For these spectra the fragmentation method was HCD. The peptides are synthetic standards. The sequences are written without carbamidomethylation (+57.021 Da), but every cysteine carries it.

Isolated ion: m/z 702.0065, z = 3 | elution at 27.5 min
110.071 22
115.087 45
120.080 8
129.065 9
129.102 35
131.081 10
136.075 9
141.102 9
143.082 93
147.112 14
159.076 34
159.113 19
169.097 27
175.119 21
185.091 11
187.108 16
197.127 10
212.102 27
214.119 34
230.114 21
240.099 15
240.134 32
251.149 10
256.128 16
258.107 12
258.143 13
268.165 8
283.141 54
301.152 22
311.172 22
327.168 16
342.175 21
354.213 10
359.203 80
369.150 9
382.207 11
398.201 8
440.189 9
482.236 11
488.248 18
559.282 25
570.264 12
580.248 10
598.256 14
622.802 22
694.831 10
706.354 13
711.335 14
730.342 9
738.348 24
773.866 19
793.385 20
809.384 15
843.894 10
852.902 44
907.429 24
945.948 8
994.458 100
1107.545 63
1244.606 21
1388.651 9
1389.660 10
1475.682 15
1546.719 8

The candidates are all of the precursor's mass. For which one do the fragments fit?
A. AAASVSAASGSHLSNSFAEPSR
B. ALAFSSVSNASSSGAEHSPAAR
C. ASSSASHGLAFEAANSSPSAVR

(A)
The b and y ions that match come to 23 for A, 1 for B and 2 for C.

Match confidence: firm
Ion assignments: 175.119: y1, 359.203: y3, 488.248: y4, 559.282: y5, 706.354: y6, 793.385: y7, 907.429: y8, 994.458: y9, 1107.545: y10, 1244.606: y11, 622.802: y11(2+), 1388.651: y13, 694.831: y13(2+), 1475.682: y14, 738.348: y14(2+), 1546.719: y15, 773.866: y15(2+), 809.384: y16(2+), 852.902: y17(2+), 945.948: y19(2+), 143.082: b2, 214.119: b3, 301.152: b4, 342.175: y3-NH3, 843.894: y17-H2O(2+), 283.141: b4-H2O, 382.207: b5-H2O, 115.087: a2, 131.081: internal AS-CO, 159.076: internal AS, 159.113: internal SV-CO, 169.097: internal SV-H2O, 185.091: internal PS, 187.108: internal SV, 212.102: internal AAS-H2O, 230.114: internal AAS, 240.134: internal ASV-H2O, 251.149: internal HL, 258.143: internal ASV, 369.150: internal SGSH, 110.071: imm(H), 120.080: imm(F), 1389.660: y13 13C